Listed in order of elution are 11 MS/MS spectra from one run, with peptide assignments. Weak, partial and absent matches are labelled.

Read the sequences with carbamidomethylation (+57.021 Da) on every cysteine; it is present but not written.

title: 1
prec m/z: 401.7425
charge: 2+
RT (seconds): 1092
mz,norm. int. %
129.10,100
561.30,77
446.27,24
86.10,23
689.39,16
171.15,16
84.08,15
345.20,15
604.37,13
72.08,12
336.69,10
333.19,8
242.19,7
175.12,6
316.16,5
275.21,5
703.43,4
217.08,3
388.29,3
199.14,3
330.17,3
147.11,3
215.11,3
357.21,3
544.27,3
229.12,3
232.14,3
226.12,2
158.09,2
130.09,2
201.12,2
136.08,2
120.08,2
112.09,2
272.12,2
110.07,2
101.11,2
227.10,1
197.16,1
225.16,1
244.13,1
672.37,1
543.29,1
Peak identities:
175.12	y1 +R
232.14	y2 +G
333.19	y3 +T
446.27	y4 +I
561.30	y5 +D
689.39	y6 +K
345.20	y6 2+
242.19	b2 +IK
357.21	b3 +D
158.09	y1-NH3
215.11	y2-NH3
316.16	y3-NH3
543.29	y5-H2O
544.27	y5-NH3
672.37	y6-NH3
336.69	y6-NH3 2+
225.16	b2-NH3
201.12	internal-DI-CO
229.12	internal-DI
244.13	internal-KD
330.17	internal-DIT
84.08	Imm-K-NH3
86.10	Imm-L/I
101.11	Imm-K
112.09	Imm-R-NH3
Putative IDs:
* IKDITGR | highly likely
Modifications: none
Calculated mass: 801.4709 Da
Matched intensity: 57%
Order taken from the database: none

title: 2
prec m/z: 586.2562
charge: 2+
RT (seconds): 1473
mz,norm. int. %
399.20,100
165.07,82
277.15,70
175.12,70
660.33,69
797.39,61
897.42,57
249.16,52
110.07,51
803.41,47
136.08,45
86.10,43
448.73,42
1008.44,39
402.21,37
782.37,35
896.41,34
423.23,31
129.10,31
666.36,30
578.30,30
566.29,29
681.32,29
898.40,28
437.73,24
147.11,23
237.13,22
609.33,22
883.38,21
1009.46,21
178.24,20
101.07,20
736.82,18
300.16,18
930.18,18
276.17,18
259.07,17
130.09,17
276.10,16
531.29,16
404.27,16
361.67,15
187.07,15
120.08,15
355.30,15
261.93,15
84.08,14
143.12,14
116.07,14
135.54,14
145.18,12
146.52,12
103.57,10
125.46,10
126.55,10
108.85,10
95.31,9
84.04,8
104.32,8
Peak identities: no ion series assigned
Putative IDs: no confident match

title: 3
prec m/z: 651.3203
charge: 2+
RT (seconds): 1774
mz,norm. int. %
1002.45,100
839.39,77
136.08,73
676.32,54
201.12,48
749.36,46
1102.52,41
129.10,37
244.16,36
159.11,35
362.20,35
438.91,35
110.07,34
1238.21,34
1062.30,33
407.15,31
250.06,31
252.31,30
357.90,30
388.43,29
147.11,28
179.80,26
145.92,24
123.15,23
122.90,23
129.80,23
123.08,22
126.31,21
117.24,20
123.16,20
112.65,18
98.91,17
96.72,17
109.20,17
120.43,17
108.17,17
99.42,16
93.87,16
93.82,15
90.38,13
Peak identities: no ion series assigned
Putative IDs: not identified

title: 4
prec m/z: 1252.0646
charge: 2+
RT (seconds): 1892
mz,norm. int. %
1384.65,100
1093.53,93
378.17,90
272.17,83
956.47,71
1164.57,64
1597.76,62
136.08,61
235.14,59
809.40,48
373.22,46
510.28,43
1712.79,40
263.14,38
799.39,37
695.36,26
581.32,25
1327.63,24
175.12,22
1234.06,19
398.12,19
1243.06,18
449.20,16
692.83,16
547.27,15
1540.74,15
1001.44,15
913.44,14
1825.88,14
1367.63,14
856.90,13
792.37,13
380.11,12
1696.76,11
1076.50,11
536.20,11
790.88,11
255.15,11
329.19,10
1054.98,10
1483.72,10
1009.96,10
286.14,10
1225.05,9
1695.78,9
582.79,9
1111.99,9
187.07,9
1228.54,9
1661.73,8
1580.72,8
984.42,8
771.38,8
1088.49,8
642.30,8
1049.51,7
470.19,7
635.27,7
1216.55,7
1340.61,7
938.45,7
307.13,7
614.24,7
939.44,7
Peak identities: no ion series assigned
Putative IDs: no peptide assigned

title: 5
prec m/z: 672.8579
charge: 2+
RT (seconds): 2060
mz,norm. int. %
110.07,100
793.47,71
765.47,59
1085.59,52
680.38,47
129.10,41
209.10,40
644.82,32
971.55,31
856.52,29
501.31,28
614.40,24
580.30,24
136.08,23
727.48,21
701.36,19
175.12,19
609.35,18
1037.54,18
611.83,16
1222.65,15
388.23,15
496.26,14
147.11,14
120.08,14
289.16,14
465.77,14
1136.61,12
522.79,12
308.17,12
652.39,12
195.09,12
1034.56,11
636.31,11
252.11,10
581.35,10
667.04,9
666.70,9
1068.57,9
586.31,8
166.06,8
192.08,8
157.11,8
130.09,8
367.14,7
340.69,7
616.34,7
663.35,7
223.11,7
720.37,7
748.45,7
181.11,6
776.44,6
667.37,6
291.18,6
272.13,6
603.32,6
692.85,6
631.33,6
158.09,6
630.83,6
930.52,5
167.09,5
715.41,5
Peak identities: no ion series assigned
Putative IDs: none found
Several fragments fit a peptide of similar m/z: RPAGNIAIHNDELILVGGR [z=3] - y1 175.12, y3 289.16, y4 388.23, b5 496.26, y5 501.31, b6 609.35, y6 614.40, b7 680.38, y7 727.48, b8 793.47, y8 856.52, y9 971.55, y10 1085.59, y11 1222.65

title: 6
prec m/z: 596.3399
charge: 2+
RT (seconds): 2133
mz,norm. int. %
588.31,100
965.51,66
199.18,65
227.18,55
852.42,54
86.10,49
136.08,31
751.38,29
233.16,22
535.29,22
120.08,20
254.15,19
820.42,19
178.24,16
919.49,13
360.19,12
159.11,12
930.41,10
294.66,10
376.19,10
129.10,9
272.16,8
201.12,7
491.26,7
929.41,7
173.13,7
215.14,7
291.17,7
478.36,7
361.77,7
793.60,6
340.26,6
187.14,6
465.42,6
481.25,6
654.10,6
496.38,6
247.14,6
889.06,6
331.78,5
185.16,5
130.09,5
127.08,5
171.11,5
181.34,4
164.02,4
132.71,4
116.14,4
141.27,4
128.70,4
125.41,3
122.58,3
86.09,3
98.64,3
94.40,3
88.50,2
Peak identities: no ion series assigned
Putative IDs: unassigned

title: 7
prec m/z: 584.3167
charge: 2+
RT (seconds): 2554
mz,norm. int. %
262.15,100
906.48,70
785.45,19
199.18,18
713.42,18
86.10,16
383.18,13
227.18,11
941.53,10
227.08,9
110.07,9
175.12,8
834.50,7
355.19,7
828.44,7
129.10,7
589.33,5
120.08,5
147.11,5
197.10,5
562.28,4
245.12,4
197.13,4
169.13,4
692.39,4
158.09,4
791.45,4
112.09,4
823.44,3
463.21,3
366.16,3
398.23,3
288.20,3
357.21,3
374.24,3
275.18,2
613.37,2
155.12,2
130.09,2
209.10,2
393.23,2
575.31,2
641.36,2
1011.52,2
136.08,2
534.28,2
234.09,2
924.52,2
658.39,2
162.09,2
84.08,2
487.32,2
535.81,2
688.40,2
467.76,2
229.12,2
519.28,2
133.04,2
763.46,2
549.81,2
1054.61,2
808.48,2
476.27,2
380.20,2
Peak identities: no ion series assigned
Putative IDs: none found
Several fragments fit a peptide of similar m/z: ILIDPELAGVK [z=2] - y1 147.11, b2 227.18, y4 374.24, y5 487.32, y7 713.42, y8 828.44, y9 941.53, y10 1054.61

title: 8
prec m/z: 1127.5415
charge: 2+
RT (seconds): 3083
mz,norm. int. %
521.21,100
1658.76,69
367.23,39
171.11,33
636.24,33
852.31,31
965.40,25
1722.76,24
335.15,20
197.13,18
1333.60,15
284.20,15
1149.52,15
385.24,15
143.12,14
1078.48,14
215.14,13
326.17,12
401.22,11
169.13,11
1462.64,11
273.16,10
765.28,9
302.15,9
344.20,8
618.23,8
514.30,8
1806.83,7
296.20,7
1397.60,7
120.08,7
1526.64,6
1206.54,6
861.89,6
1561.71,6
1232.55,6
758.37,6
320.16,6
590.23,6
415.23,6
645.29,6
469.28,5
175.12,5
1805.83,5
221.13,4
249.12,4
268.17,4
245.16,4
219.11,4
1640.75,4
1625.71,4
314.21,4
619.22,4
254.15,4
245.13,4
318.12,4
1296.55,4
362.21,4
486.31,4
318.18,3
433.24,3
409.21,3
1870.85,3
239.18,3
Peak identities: no ion series assigned
Putative IDs: not identified

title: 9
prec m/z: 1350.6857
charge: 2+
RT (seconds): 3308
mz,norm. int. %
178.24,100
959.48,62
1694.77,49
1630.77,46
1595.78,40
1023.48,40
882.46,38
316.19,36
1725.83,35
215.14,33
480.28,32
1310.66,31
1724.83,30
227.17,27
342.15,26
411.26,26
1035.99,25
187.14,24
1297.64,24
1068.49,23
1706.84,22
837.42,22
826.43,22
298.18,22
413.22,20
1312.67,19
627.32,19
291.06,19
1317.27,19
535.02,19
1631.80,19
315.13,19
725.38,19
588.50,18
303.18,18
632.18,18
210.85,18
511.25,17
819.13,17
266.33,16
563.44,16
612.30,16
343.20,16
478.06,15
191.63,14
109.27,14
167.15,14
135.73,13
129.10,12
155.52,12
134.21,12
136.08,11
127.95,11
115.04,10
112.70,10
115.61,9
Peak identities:
837.42	y7
1023.48	y9 +EG
215.14	b2 +IT
316.19	b3 +T
129.10	y1-H2O
826.43	y15-NH3 2+
298.18	b3-H2O
411.26	b4-H2O
187.14	a2
136.08	Imm-Y
Putative IDs:
* ITTLM(+15.99)RNADIPIPPQEGGNGYWIK | less likely
* NNHYVSGPLRQLVLTSEGQHGTHR | less likely

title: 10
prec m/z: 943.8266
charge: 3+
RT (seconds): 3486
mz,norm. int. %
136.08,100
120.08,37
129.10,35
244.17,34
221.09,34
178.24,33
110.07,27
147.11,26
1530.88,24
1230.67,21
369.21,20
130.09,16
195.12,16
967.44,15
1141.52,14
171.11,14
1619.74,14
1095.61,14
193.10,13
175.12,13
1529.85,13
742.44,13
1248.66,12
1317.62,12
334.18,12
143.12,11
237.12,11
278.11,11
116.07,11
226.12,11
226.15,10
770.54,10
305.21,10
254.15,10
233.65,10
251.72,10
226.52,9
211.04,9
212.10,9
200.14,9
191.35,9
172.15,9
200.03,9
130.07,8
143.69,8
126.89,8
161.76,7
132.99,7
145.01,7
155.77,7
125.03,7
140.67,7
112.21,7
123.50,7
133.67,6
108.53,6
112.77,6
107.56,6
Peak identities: no ion series assigned
Putative IDs: none found

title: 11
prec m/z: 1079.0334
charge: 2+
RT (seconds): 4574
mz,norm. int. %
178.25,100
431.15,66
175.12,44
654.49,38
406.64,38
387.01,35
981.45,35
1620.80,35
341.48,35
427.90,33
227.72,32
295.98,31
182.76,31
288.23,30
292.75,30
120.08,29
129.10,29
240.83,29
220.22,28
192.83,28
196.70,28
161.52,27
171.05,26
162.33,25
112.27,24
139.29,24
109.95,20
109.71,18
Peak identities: no ion series assigned
Putative IDs: unknown

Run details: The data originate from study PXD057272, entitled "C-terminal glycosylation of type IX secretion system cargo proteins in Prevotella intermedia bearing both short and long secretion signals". The biological material was derived from Prevotella intermedia ATCC 25611 = DSM 20706. The sample: strain: ATCC 25611; medium: brain-heart infusion and tryptic soy broth with hemin, vitamin K and cysteine; time: 24 h growth. Digested with trypsin. The measurements were made on Orbitrap Fusion Lumos.